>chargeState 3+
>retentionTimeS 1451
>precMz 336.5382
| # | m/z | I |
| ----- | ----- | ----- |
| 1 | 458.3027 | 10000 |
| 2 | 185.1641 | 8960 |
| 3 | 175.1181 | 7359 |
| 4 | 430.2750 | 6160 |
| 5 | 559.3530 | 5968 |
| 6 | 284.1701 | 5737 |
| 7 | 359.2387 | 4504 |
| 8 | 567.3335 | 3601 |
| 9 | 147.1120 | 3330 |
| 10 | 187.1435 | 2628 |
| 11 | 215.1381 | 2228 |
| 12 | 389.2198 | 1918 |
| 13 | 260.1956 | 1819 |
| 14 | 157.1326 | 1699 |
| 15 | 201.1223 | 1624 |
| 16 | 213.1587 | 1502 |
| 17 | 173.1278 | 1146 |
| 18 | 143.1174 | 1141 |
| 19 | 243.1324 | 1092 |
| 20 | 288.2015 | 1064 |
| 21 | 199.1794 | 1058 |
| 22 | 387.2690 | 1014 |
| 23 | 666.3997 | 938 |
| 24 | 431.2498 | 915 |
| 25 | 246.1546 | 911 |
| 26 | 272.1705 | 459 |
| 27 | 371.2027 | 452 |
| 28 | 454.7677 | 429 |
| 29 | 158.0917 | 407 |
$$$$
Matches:
1. VIEVHAIAR, probability 99%
Calculated mass: 1006.5924 Da; Explained intensity: 57%; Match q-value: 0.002; Precursor neutral mass: 1006.593 Da
Marked peaks:
- y1, 175.12
- y2, 246.15
- y3, 359.24
- y4, 430.28
- y5, 567.33
- y5++, 284.17
- y6, 666.40
- y8++, 454.77
- b2, 213.16
- y1-NH3, 158.09
- y7-H2O++, 389.22
- a2, 185.16
- int IE-CO, 215.14
- int IE, 243.13

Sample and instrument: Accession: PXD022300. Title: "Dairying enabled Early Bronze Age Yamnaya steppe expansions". Conditions of this sample: organism: Homo sapiens; material: dental calculus (ancient). The sample was digested using trypsin. Instrument of acquisition: Q Exactive HF.